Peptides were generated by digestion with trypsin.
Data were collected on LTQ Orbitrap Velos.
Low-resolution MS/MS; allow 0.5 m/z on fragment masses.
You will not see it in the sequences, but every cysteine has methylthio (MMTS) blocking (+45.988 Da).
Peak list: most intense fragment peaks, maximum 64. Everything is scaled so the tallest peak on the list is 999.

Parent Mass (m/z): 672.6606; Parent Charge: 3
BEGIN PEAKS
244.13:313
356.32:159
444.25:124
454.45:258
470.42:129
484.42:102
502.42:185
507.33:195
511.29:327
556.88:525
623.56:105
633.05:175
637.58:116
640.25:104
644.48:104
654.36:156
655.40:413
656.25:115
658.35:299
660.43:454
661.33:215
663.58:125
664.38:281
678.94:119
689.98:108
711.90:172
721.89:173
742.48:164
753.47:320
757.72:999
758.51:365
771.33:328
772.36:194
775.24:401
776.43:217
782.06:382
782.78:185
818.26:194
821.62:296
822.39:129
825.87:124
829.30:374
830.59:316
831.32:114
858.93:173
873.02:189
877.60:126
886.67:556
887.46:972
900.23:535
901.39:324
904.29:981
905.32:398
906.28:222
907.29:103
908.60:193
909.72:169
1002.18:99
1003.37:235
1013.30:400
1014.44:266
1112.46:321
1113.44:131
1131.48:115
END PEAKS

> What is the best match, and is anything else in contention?
AEDGATLLELVEDCGPLPK, 99%

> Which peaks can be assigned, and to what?
244.13,y2
502.42,y9(2+)
507.33,b10(2+)
511.29,y5
556.88,b11(2+)
623.56,y11(2+)
640.25,b7-18
658.35,b7
660.43,y6
661.33,y6 13C
678.94,b13(2+)
753.47,b14(2+)
771.33,b8
772.36,b8 13C
775.24,y7
776.43,y7 13C
782.06,b15(2+)
830.59,b16(2+)
886.67,b17(2+)
900.23,b9
901.39,b9 13C
904.29,y8
905.32,y8 13C
908.60,y17(2+)
1003.37,y9
1013.30,b10
1014.44,b10 13C
1112.46,b11
1113.44,b11 13C

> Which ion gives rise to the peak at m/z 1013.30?
Ion b10 is the peak at m/z 1013.30: the first 10 residues (AEDGATLLEL), charge 1+.